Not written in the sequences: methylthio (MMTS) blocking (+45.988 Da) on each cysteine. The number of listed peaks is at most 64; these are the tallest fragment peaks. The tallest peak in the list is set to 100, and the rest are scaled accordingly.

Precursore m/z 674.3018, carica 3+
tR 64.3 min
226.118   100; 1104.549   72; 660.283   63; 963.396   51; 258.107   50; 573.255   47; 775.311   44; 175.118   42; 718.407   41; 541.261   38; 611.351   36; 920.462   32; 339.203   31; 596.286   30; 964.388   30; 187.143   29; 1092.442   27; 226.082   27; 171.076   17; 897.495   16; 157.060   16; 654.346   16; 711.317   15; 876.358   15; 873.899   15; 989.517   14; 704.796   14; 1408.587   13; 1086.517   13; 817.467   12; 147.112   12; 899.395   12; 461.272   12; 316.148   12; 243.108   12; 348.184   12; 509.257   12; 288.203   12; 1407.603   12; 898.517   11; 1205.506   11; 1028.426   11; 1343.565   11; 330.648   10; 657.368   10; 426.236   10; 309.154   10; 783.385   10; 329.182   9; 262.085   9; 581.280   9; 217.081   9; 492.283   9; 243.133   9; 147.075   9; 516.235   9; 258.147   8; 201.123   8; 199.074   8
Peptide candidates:
1) SSTPQISDIESTDSGGM(+15.99)HR | secure, 99%
Modified residues: oxidation on M17 | Formula: C79H129N25O35S | Calculated mass: 2019.8804 Da | Matched intensity: 48% | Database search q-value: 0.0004 | Measured neutral mass: 2019.884 Da
Fragment ions:
660.283: y6
963.396: y9
258.107: b3-H2O
573.255: y5
775.311: y7
175.118: y1
541.261: int PQISD
339.203: int PQI
596.286: y6-CH4SO
1092.442: y10
157.060: b2-H2O
654.346: int PQISDI
711.317: y7-CH4SO
876.358: y8
899.395: y9-CH4SO
316.148: int ISD
509.257: y5-CH4SO
1407.603: y13
1205.506: y11
330.648: y6 2+
426.236: int PQIS
329.182: int QIS
262.085: int GGM(+15.99)
147.075: a2
516.235: y4

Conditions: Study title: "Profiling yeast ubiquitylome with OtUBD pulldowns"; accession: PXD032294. Sample source (organism): Saccharomyces cerevisiae. Sample details: material: whole cell lysate, affinity pulldown eluate; medium: YPD; time: mid-exponential phase. The peptides come from proteins digested with trypsin. The instrument in this experiment was Q Exactive.